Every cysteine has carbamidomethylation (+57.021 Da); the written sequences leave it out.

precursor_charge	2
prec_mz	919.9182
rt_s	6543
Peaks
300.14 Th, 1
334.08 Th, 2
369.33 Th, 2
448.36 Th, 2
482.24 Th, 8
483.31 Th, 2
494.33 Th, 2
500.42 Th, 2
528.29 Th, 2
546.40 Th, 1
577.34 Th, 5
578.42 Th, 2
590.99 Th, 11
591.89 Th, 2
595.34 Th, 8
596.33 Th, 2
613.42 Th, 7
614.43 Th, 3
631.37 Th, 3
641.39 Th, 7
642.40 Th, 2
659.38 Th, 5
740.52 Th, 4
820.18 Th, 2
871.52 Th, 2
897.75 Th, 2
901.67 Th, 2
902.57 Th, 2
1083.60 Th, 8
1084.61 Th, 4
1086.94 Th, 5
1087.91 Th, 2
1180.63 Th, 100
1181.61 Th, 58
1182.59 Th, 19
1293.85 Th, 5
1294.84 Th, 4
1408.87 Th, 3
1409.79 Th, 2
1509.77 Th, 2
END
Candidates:
* ISETS[Formyl]LPPDMYECLR (70%)
* ISET[Formyl]SLPPDMYECLR (10%)
Protein: Lumican (LUM, P51884) | Position in protein: 316-330 | Measured neutral mass: 1837.822 Da
Fragment assignments for the leading candidate:
1180.63,y9
1181.61,y9 M+1
590.99,y9^2+
1083.60,y8
641.39,b6-H2O
659.38,b6
577.34,y4
1293.85,y10
740.52,y5
1294.84,y10 M+1
1084.61,y8 M+1
631.37,a6
1408.87,y11
820.18,y13^2+
871.52,y6
642.40,b6-H2O M+1
578.42,y4 M+1
448.36,y3
1409.79,y11 M+1
546.40,b5

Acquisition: Sample organism: Homo sapiens. The enzyme used for digestion was trypsin. Fragmented using CID. Low-resolution MS/MS; allow 0.5 m/z on fragment masses.